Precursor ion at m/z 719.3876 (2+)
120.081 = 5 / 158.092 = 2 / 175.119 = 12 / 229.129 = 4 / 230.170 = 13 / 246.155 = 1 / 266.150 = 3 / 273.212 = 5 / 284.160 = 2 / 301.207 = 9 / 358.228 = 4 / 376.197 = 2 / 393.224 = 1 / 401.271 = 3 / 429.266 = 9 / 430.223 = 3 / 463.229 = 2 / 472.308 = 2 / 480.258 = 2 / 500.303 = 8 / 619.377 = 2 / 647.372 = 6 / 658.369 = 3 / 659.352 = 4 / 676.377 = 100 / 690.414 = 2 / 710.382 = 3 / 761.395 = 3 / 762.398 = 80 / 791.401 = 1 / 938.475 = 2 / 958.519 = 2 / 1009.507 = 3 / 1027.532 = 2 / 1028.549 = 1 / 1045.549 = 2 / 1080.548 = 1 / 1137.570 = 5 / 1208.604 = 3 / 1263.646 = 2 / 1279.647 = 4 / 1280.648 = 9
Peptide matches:
#1 [TMT6plex]-AGAAFDPVSFAR (0.99)
Modified residues: a TMT 6/10/11-plex tag on the N-terminus; Elemental formula: C63[13C]4H101N16[15N]O18; Calculated mass: 1436.7615 Da; Precursor error: -0.6 ppm; Cleavages seen: 10 of 11; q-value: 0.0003; Organism: Mus musculus; Neutral mass: 1436.761 Da
Peaks accounted for:
imm. F 120.081
y1-NH3 158.092
y1 175.119
y2-NH3 229.129
intact tag 230.170
y2 246.155
int PVS-H2O 266.150
a1 273.212
int PVS 284.160
b1 301.207
b2 358.228
y3-NH3 376.197
y3 393.224
a3 401.271
b3 429.266
y4-NH3 463.229
a4 472.308
y4 480.258
b4 500.303
a5 619.377
b5 647.372
y6-H2O 658.369
y6-NH3 659.352
y6 676.377
precursor-H2O++ 710.382
b6 762.398
y7 791.401
y8 938.475
b8 958.519
y9 1009.507
b9-H2O 1027.532
b9 1045.549
y10 1080.548
y11 1137.570
b11 1263.646

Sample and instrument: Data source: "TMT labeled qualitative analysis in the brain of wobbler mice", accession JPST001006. The analysed material came from Mus musculus. The sample: material: brain; tmt mix: wobbler and wild type; fraction: 12. The protease here was trypsin. The experiment used Q Exactive as its mass spectrometer.